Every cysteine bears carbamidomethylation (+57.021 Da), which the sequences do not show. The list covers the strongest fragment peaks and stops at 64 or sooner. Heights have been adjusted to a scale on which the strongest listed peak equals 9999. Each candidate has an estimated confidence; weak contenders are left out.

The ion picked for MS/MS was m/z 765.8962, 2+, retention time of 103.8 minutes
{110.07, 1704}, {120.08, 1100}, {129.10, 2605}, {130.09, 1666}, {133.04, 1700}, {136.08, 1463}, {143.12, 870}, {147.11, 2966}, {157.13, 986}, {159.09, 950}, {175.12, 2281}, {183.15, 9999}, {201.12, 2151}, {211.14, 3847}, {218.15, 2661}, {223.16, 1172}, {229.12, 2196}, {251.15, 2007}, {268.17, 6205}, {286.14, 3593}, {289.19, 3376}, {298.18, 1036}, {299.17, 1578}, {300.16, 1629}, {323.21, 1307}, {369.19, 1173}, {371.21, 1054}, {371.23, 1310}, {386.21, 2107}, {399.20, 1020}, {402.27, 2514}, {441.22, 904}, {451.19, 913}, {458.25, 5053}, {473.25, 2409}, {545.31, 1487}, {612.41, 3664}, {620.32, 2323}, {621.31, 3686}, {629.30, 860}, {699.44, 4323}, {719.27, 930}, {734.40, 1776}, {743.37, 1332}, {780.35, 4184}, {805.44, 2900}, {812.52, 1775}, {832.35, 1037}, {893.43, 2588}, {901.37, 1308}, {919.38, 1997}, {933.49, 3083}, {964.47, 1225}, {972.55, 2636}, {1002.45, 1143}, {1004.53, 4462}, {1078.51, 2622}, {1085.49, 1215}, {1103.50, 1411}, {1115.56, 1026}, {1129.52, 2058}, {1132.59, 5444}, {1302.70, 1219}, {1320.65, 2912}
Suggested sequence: PLGMCCISPILAAK
Posterior probability: 99%
Competing matches: none
Molecular formula: C66H115N17O18S3 | Theoretical neutral mass: 1529.7768 Da | Precursor error: +0.7 ppm | Matched intensity: 49% | Bonds covered: 11 of 13 | Protein: Si:ch211-153b23.5 (A0A8C4EHH5) | Protein's organism: Dicentrarchus labrax | Precursor neutral mass: 1529.778 Da
Peaks accounted for: a2 183.15; b3 268.17; y10 1132.59; y7 699.44; b2 211.14; y6 612.41; y3 289.19; y1 147.11; y12 1320.65; y2 218.15; y9 972.55; y1-H2O 129.10; y4 402.27; y2-NH3 201.12; b10 1129.52; b8 919.38; y8 812.52; imm C(cam) 133.04; y1-NH3 130.09; b8-H2O 901.37; a4 371.21; b7 832.35; int. ISP 298.18; y10-NH3 1115.56; b4 399.20; b6 719.27

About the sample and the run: In terms of species, the sample is from Dicentrarchus labrax. Sample details: material: liver; time: 85 days of feeding. The digestion used trypsin. Data were collected on Q Exactive.